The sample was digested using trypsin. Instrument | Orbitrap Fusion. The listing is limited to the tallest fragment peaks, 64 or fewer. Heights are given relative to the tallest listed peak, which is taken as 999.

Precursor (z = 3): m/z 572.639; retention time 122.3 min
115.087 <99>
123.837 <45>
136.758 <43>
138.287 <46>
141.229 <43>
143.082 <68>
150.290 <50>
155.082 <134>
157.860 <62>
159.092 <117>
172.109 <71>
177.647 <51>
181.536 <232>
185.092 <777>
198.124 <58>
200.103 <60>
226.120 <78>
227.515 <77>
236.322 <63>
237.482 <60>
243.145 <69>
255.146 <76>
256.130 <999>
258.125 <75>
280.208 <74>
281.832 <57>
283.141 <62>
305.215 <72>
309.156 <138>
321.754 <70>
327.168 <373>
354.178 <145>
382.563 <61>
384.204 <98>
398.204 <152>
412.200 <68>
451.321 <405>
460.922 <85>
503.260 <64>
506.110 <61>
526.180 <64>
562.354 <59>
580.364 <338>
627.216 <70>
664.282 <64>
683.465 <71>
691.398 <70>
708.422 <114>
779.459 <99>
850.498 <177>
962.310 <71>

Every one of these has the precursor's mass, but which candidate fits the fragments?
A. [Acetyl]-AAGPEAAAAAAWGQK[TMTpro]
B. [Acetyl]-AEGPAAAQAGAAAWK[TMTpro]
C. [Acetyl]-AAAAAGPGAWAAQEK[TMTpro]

[Acetyl]-AAAAAGPGAWAAQEK[TMTpro], candidate C. Ion types: b and y; matched: 2 for A, 4 for B and 9 for C.

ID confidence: 99%
Ion assignments: 256.13: b3 | 185.09: b2 | 451.32: y1 | 327.17: b4 | 580.36: y2 | 850.50: y5 | 398.20: b5 | 309.16: b4-H2O | 155.08: GP internal | 159.09: imm W | 708.42: y3 | 115.09: AA-CO internal | 779.46: y4 | 226.12: AGP internal | 258.13: AW internal | 305.22: intact tag | 172.11: AQ-CO internal | 691.40: y3-NH3 | 143.08: AA internal | 412.20: PGAW internal | 283.14: AGPG internal | 200.10: AQ internal | 562.35: y2-H2O